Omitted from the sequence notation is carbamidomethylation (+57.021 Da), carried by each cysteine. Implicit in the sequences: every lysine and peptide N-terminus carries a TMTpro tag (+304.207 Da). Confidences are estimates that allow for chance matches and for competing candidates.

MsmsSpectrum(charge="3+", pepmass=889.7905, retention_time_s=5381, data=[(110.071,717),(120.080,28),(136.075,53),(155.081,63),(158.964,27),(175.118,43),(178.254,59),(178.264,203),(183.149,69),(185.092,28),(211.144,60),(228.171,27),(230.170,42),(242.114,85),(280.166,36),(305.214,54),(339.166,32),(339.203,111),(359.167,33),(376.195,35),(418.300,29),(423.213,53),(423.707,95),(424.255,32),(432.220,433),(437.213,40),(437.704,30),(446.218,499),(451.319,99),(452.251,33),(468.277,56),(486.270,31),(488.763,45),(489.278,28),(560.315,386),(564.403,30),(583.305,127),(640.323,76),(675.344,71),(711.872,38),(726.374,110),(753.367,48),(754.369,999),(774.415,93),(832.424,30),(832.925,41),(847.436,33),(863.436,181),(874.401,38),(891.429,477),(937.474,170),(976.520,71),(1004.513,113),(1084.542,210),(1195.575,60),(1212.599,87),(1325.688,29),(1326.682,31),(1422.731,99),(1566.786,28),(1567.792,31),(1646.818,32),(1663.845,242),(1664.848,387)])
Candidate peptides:
#1 YDGNHIPGSPLQFYVDAINSR, probability 0.99
Modified residues: only the fixed ones
Calculated monoisotopic mass: 2666.3414 Da
Error: +3.1 ppm
Bonds covered: 18 of 20
Source protein: Filamin-C (Flnc, Q8VHX6)
Position in protein: 1841-1861
Protein's organism: Mus musculus
Precursor neutral mass: 2666.350 Da
Ion assignments: 110.07 is immonium H; 120.08 is immonium F; 136.08 is immonium Y; 155.08 is PG internal; 175.12 is y1; 183.15 is IP-28 internal; 185.09 is SP internal; 211.14 is IP internal; 242.11 is PGS internal; 305.21 is cleaved tag; 339.17 is PGSP internal; 339.20 is PLQ internal; 359.17 is y3-17; 376.20 is y3; 437.21 is b5-18^2; 437.70 is b5-17^2; 446.22 is b5^2; 452.25 is PGSPL internal; 468.28 is b1; 486.27 is PLQF internal; 489.28 is y4; 560.32 is y5; 583.31 is b2; 640.32 is b3; 675.34 is y6; 711.87 is y12^2; 726.37 is a4; 754.37 is b4; 774.42 is y7; 832.42 is y15^2; 832.93 is y15^2 iso1; 863.44 is a5; 874.40 is b5-17; 891.43 is b5; 937.47 is y8; 976.52 is a6; 1004.51 is b6; 1084.54 is y9; 1195.58 is y10-17; 1212.60 is y10; 1325.69 is y11; 1326.68 is y11 iso1; 1422.73 is y12; 1566.79 is y14; 1567.79 is y14 iso1; 1646.82 is y15-17; 1663.85 is y15; 1664.85 is y15 iso1

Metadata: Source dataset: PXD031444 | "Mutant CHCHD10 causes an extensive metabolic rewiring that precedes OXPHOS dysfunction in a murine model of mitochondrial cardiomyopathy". The origin of the sample is Mus musculus. Conditions of this sample: material: heart. Digestion protease: trypsin. Setup: Orbitrap Fusion Lumos, HCD.